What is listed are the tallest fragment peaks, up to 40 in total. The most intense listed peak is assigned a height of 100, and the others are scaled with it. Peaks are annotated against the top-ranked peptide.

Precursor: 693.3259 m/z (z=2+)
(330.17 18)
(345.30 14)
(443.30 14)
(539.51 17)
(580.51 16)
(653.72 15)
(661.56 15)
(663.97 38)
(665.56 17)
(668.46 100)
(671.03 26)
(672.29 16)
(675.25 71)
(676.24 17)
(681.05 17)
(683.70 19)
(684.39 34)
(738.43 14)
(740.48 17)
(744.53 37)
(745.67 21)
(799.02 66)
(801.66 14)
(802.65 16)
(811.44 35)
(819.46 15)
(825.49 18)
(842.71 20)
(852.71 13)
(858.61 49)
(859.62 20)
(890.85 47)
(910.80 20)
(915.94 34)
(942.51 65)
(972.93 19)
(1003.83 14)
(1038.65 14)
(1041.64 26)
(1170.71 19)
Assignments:
740.48  y(6)
811.44  y(7)
942.51  y(8)
1041.64  y(9)
1170.71  y(10)
345.30  b(3)
684.39  precursor-H2O++
Candidates: {"TNEVMAEIYGMK": "90%"}
Error: +0.4 ppm
Intensity explained: 19%
Cleavages seen: 5 of 11
Organism: Staphylococcus aureus

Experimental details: The sample material stems from Staphylococcus aureus subsp. aureus str. Newman. Recorded for this sample: strain: Newman; material: cells; medium: chemically defined medium without methionine; treatment: methionine addition after methionine deprivation; dose: 10 mM methionine; time: 240 min after methionine addition; method: Orbitrap Elite, label-free. Enzyme used for proteolysis: trypsin. Fragmentation type: CID. Fragment m/z values are accurate only to about 0.5.